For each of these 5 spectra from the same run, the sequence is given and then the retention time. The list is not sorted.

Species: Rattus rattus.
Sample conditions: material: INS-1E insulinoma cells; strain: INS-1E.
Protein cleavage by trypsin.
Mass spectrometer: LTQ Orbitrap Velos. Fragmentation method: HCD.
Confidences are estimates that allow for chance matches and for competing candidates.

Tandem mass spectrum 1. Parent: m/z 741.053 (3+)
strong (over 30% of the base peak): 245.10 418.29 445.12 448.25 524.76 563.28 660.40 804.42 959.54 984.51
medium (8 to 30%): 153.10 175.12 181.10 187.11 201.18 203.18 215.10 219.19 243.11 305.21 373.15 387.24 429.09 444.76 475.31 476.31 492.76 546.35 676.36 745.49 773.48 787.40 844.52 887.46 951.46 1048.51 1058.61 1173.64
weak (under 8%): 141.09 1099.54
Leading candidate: [iTRAQ8plex]-IGANLADVDPM[Oxidation]QLDSSVR [0.99]
Peaks accounted for:
175.12 → y(1)+
187.11 → internal SV
215.10 → internal DV
243.11 → internal GAN
245.10 → internal PM[Oxidation]
305.21 → tag ion
373.15 → internal PM[Oxidation]Q
418.29 → b(1)+
448.25 → y(4)+
475.31 → b(2)+
492.76 → y(9)-CH4SO++
524.76 → y(9)++
546.35 → b(3)+
563.28 → y(5)+
660.40 → b(4)+
676.36 → y(6)+
745.49 → a(5)+
773.48 → b(5)+
787.40 → y(7)-NH3+
804.42 → y(7)+
844.52 → b(6)+
887.46 → y(8)-CH4SO+
951.46 → y(8)+
959.54 → b(7)+
984.51 → y(9)-CH4SO+
1048.51 → y(9)+
1058.61 → b(8)+
1099.54 → y(10)-CH4SO+
1173.64 → b(9)+
tR = 44.0 min

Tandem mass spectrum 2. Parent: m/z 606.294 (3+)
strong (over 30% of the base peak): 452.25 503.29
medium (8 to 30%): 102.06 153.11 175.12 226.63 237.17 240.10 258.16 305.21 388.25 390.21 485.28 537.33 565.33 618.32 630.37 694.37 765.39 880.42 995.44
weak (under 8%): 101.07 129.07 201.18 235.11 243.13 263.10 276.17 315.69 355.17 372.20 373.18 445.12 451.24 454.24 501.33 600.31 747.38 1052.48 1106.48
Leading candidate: [iTRAQ8plex]-M[Oxidation]IEQDDFDINTR [0.99]
Peaks accounted for:
101.07 → Q immonium
102.06 → E immonium
175.12 → y(1)+
235.11 → internal DF-CO
243.13 → internal IE
258.16 → y(2)-H2O+
263.10 → internal DF
276.17 → y(2)+
305.21 → tag ion
372.20 → y(3)-H2O+
373.18 → y(3)-NH3+
390.21 → y(3)+
452.25 → b(1)+
485.28 → y(4)-H2O+
501.33 → b(2)-CH4SO+
503.29 → y(4)+
537.33 → a(2)+
565.33 → b(2)+
618.32 → y(5)+
630.37 → b(3)-CH4SO+
694.37 → b(3)+
747.38 → y(6)-H2O+
765.39 → y(6)+
880.42 → y(7)+
995.44 → y(8)+
1052.48 → b(6)+
1106.48 → y(9)-NH3+
tR = 37.6 min

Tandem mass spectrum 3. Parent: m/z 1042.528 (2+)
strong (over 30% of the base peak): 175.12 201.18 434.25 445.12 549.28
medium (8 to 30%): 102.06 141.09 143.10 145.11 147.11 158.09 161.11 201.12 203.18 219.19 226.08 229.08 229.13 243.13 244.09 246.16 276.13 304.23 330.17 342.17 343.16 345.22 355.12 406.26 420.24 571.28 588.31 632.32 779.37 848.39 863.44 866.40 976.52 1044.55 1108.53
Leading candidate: [iTRAQ8plex]-EDTESLEIFQNEVAR [0.99]
Peaks accounted for:
102.06 → E immonium
158.09 → y(1)-NH3+
175.12 → y(1)+
201.12 → internal SL
226.08 → internal NE-H2O
229.13 → y(2)-NH3+
243.13 → internal LE
244.09 → internal NE
246.16 → y(2)+
276.13 → internal FQ
330.17 → internal ESL
343.16 → internal NEV
345.22 → y(3)+
406.26 → a(1)+
434.25 → b(1)+
549.28 → b(2)+
571.28 → y(5)-NH3+
588.31 → y(5)+
632.32 → b(3)-H2O+
779.37 → b(4)+
848.39 → b(5)-H2O+
863.44 → y(7)+
866.40 → b(5)+
976.52 → y(8)+
1108.53 → b(7)+
tR = 44.5 min

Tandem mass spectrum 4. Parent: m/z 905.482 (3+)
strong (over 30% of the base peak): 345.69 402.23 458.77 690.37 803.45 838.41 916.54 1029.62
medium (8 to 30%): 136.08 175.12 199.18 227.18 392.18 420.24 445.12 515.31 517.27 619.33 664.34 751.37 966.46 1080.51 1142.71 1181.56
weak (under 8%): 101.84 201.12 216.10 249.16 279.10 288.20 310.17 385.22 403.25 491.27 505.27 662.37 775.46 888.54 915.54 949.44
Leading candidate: [iTRAQ8plex]-DAQALLLLYDITNQSSFDNIR [0.99]
Peaks accounted for:
136.08 → Y immonium
175.12 → y(1)+
199.18 → internal LL-CO
216.10 → internal TN
227.18 → internal LL
279.10 → internal YD
288.20 → y(2)+
385.22 → y(3)-NH3+
392.18 → internal LYD
420.24 → b(1)+
491.27 → b(2)+
505.27 → internal LLYD
517.27 → y(4)+
619.33 → b(3)+
662.37 → a(4)+
664.34 → y(5)+
690.37 → b(4)+
751.37 → y(6)+
775.46 → a(5)+
803.45 → b(5)+
838.41 → y(7)+
888.54 → a(6)+
916.54 → b(6)+
949.44 → y(8)-NH3+
966.46 → y(8)+
1029.62 → b(7)+
1080.51 → y(9)+
1142.71 → b(8)+
1181.56 → y(10)+
tR = 58.1 min

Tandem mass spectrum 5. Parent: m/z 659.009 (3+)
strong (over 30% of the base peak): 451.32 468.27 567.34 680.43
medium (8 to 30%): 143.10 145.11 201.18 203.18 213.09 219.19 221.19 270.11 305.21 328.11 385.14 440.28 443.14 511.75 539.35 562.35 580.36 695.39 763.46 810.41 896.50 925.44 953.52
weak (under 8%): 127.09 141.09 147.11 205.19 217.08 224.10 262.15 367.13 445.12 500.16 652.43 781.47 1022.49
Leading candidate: [iTRAQ8plex]-YVLTDGPDDDEK[iTRAQ8plex] [0.99]
Peaks accounted for:
213.09 → internal PD
217.08 → internal TD
270.11 → internal DGP
305.21 → tag ion
328.11 → internal PDD
385.14 → internal DGPD
440.28 → a(1)+
443.14 → internal PDDD
451.32 → y(1)+
468.27 → b(1)+
511.75 → y(6)++
539.35 → a(2)+
562.35 → y(2)-H2O+
567.34 → b(2)+
580.36 → y(2)+
652.43 → a(3)+
680.43 → b(3)+
695.39 → y(3)+
763.46 → b(4)-H2O+
781.47 → b(4)+
810.41 → y(4)+
896.50 → b(5)+
925.44 → y(5)+
953.52 → b(6)+
1022.49 → y(6)+
tR = 35.4 min